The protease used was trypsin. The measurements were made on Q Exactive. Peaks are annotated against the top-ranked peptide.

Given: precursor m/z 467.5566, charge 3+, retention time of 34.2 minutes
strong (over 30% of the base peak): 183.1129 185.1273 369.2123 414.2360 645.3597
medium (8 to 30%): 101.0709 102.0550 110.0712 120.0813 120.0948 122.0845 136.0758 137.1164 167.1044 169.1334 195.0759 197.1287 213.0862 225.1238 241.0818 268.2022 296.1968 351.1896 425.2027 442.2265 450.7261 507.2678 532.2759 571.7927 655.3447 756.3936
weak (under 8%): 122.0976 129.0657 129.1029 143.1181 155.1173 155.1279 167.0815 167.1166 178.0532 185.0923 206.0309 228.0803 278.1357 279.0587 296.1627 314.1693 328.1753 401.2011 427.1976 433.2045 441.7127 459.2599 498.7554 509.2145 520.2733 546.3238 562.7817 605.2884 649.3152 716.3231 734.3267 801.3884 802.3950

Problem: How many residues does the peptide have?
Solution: Peptide length = 10 residues.

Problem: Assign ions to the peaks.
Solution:
101.0709: immonium Q
102.0550: a1
136.0758: immonium Y
167.1166: y1-H2O
185.1273: y1
241.0818: b2-H2O
296.1627: y2-H2O
314.1693: y2
425.2027: y3-NH3
441.7127: y6-H2O^2+
442.2265: y3
450.7261: y6^2+
498.7554: y7-NH3^2+
507.2678: y7^2+
562.7817: y8-H2O^2+
571.7927: y8^2+
605.2884: y4
649.3152: b5-H2O
716.3231: y5-H2O
734.3267: y5

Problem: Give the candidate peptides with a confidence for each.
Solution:
  EEELR(+10)EYQER(+10): 0.99

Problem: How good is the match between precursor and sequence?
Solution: Calculated m/z: 467.5567; error: -0.2 ppm.